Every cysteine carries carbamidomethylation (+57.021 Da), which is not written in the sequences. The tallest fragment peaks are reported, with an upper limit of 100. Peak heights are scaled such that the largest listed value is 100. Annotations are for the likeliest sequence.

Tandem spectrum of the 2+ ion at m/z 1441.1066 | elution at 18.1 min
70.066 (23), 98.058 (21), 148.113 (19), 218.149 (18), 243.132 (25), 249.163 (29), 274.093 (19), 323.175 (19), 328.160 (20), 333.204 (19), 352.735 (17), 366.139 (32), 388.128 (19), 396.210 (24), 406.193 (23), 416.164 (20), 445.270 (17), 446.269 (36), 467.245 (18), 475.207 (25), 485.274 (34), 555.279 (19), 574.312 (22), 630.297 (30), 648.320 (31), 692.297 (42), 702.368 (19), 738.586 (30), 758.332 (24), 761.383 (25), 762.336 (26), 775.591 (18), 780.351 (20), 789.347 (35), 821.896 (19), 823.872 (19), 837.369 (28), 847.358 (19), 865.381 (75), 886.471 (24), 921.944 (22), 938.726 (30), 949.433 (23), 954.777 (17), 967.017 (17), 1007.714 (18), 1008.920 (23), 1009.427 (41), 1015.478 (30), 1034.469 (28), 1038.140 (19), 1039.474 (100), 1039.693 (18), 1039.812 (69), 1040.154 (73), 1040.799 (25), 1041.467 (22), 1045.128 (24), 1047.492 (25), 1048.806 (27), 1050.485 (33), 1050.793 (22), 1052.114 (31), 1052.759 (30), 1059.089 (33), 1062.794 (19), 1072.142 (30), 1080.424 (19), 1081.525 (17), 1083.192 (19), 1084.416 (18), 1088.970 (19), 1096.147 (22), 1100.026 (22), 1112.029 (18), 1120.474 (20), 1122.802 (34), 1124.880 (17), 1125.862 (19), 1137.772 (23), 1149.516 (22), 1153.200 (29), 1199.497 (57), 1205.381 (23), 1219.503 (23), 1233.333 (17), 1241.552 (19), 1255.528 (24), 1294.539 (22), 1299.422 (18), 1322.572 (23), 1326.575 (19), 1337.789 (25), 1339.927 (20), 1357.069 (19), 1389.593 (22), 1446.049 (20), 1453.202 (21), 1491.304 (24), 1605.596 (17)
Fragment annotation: y2 +AK = 218.15, y4 +IN = 445.27, y5 +E = 574.31, y10 = 1219.50, y17^2 = 1008.92, y21^2 = 1255.53, b2 +EI = 243.13, b5 +ELY = 648.32, b7 +GC = 865.38, y18-NH3^2 = 1080.42, b4-H2O = 467.25, b7-H2O = 847.36, b9-H2O = 1041.47, immonium P = 70.07, y17^2 isotope = 1009.43
Assignment: EIELYGCPPDFPDEEEEEEEINAK
Match confidence: probable
Cleavages seen: 8 of 23

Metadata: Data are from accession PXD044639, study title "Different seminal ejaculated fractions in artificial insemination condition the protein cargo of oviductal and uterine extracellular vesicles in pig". Derived from Sus scrofa domesticus. Conditions of this sample: strain: Large White x Landrace crossbred sows; time: day 6 after onset of estrus or insemination; method: Agilent 6550 Q-TOF, reversed-phase C18, positive ESI, auto MS/MS. Digested with trypsin. Fragmentation technique: CID.